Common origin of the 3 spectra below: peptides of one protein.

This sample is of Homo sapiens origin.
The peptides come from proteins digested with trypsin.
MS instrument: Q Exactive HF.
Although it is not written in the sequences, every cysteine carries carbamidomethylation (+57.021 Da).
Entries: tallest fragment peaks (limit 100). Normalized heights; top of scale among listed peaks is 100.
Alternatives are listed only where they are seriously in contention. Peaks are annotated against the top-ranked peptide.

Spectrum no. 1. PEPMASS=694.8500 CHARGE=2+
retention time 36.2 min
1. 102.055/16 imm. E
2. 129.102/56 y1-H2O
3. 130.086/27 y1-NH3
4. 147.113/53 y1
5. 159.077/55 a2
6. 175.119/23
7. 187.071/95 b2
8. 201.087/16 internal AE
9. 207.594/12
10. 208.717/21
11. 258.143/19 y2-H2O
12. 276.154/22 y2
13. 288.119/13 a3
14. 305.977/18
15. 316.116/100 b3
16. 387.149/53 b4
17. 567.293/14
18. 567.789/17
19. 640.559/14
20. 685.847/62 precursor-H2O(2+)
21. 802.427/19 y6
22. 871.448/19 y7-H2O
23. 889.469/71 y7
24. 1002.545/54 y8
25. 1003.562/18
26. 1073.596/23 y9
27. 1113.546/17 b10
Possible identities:
1. DAEALSQRLEEK (good, 90%)

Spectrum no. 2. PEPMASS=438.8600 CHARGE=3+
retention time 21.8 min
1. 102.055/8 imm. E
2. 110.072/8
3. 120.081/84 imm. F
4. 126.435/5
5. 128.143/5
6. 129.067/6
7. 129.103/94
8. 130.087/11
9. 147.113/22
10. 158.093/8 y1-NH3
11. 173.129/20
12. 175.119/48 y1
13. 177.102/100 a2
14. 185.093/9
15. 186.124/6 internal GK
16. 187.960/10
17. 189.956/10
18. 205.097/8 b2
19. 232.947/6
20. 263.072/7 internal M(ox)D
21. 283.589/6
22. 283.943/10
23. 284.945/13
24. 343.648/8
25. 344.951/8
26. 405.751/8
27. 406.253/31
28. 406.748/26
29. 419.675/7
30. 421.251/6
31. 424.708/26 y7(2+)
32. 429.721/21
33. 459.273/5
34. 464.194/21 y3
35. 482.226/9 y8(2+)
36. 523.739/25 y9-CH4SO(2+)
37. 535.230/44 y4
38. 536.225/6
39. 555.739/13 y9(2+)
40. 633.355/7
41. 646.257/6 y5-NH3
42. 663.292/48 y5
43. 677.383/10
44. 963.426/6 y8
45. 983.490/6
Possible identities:
1. GFM(ox)DGKQACER (good, 90%)

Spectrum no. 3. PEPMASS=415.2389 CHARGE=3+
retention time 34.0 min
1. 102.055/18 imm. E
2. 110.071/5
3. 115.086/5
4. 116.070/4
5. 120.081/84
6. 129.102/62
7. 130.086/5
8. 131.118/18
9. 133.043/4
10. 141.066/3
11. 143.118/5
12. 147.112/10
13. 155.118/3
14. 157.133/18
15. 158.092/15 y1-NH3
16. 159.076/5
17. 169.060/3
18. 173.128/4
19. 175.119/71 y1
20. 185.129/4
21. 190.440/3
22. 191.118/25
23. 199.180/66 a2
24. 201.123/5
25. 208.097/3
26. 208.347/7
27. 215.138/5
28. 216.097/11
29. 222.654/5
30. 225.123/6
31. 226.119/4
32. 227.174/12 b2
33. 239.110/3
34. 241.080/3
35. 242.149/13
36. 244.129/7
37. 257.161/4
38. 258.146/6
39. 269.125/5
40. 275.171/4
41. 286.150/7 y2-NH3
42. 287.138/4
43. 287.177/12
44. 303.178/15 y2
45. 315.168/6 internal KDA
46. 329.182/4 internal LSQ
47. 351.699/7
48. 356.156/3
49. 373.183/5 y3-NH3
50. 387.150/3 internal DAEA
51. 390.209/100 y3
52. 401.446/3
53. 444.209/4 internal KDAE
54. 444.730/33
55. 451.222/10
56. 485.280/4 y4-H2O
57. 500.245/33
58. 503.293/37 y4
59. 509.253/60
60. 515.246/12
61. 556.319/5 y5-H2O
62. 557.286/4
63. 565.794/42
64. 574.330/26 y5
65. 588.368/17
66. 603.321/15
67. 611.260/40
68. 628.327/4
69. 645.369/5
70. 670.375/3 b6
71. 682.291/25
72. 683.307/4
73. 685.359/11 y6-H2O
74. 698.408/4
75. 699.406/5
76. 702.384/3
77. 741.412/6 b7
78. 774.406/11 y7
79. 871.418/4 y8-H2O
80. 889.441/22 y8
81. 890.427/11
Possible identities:
1. LLKDAEALSQR (firm, 99%)

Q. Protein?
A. Myosin-10 (MYH10, P35580).